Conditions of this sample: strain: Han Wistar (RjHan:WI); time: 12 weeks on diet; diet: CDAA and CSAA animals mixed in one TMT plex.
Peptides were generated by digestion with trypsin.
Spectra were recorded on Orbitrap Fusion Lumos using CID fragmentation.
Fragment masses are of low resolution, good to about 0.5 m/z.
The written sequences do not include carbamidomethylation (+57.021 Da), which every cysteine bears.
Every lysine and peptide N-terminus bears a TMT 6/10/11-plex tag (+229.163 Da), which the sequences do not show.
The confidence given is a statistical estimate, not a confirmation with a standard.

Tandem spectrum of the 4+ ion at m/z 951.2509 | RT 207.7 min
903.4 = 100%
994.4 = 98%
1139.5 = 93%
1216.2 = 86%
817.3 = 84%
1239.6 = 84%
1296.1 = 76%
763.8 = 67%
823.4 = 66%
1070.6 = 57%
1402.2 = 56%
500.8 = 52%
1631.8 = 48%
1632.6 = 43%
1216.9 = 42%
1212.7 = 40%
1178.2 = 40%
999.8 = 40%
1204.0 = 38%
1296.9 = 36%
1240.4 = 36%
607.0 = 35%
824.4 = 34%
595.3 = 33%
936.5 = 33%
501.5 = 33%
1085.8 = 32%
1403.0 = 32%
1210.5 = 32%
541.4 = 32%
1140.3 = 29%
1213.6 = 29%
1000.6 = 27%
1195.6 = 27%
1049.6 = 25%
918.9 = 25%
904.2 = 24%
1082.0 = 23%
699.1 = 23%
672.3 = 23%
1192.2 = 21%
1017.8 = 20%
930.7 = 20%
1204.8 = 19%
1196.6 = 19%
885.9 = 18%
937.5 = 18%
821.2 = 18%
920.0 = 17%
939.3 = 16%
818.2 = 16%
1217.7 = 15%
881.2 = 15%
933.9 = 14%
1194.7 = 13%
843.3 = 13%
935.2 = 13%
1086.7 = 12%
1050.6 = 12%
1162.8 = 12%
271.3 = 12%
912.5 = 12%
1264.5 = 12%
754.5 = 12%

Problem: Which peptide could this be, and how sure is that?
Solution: YSDIDIILLKGDVEEDEAIPDSEQDIRPR - firm

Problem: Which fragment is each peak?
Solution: y4 541.4 | y4^2+ 271.3 | y8^2+ 500.8 | y10 1212.7 | y10^2+ 607.0 | y14^2+ 821.2 | y15^2+ 885.9 | y17^2+ 999.8 | y19^2+ 1085.8 | y20^2+ 1264.5 | y20^3+ 843.3 | y21^3+ 881.2 | b3 595.3 | b5 823.4 | b6 936.5 | b7 1049.6 | b8 1162.8 | b10^2+ 817.3 | b12^2+ 903.4 | b15^2+ 1082.0 | b16^2+ 1139.5 | b17^2+ 1204.0 | b18^2+ 1239.6 | b19^2+ 1296.1 | b21^2+ 1402.2 | y10-NH3 1195.6 | y12^2+ or y18-H2O^3+ 699.1 | b17-H2O^2+ or y10-H2O 1194.7 | b5 13C 824.4 | b6 13C 937.5 | b7 13C 1050.6 | y10-NH3 13C 1196.6 | y10 13C 1213.6

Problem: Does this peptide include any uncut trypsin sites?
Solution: After K10; 1 in total.

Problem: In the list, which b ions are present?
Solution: b3, b5, b6, b7, b8, b10, b12, b15, b16, b17, b18, b19 and b21.

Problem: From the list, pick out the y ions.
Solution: y4, y8, y10, y14, y15, y17, y19, y20 and y21.

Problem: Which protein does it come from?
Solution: Transportin-1 (Tnpo1, F1LQP9), residues 296 to 324.